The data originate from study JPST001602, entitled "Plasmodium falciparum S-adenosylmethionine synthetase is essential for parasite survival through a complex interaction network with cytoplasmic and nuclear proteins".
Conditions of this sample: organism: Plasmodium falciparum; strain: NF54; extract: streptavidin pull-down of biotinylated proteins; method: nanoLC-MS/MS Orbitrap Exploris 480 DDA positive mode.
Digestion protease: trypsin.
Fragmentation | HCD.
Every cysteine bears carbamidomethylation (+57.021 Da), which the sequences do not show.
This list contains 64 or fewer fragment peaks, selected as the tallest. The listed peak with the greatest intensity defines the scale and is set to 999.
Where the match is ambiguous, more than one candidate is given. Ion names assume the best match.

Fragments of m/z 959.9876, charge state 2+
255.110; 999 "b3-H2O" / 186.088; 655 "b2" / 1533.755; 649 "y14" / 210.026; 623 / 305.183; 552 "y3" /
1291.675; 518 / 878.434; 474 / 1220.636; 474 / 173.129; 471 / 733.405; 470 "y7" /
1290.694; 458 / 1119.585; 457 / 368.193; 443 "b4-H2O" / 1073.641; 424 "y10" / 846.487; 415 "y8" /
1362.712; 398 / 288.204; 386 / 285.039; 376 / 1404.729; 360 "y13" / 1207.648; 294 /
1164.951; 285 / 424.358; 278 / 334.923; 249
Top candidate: NASIEDSENLLSELVSAK (high)
Calculated mass: 1917.9531 Da
Explained intensity: 46%
Cleavages seen: 7 of 17
Observed mass: 1917.961 Da
Cleavage: one end was not made by the enzyme
Order not shown by the fragments: N1-A2, S3-I4, D6-E8, N9-L10, S12-V15, S16-K18